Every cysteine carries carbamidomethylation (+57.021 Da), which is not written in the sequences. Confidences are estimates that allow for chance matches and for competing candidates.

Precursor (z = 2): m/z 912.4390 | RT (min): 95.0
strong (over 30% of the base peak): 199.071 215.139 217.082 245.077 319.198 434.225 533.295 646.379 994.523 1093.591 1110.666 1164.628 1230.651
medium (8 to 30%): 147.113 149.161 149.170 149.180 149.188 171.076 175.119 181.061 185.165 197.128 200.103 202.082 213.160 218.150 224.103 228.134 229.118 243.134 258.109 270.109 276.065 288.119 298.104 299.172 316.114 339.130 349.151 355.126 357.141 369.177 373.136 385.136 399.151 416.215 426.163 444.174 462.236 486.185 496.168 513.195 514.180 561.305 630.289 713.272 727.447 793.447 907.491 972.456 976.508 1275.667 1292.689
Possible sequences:
- ESANEQAVSNFLVDTAK with an M+1 precursor (confidence 0.90)
PTMs: none
Formula: C77H123N21O30
Calculated monoisotopic mass: 1821.8745 Da
Bonds covered: 14 of 16
Measured neutral mass: 1822.863 Da (M+1 peak)
Residues whose order the peaks leave open: E1-S2, N4-E5
Ion assignments: [(147.113, "y(1)"), (218.150, "y(2)"), (319.198, "y(3)"), (434.225, "y(4)"), (533.295, "y(5)"), (646.379, "y(6)"), (793.447, "y(7)"), (907.491, "y(8)"), (994.523, "y(9)"), (1093.591, "y(10)"), (1164.628, "y(11)"), (1292.689, "y(12)"), (217.082, "b(2)"), (288.119, "b(3)"), (416.215, "y(4)-H2O"), (976.508, "y(9)-H2O"), (1275.667, "y(12)-NH3"), (199.071, "b(2)-H2O"), (270.109, "b(3)-H2O"), (385.136, "b(4)-NH3"), (513.195, "b(5)-H2O"), (514.180, "b(5)-NH3"), (713.272, "b(7)-NH3"), (185.165, "int LV-CO"), (200.103, "int QA"), (202.082, "int SN"), (213.160, "int LV"), (258.109, "int EQ"), (299.172, "int QAV"), (349.151, "int SNF"), (462.236, "int SNFL")]

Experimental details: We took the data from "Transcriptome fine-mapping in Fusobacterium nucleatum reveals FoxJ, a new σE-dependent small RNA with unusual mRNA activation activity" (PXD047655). In terms of species, the sample is from Fusobacterium nucleatum subsp. nucleatum ATCC 23726. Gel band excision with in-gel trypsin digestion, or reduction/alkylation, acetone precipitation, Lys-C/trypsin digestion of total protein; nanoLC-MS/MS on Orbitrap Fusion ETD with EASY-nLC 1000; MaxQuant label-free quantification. The sample: strain: ATCC 23726; material: cells; genome: NZ_CP028109.1. Digest: trypsin. Acquisition details: instrument Orbitrap Fusion, fragmentation HCD.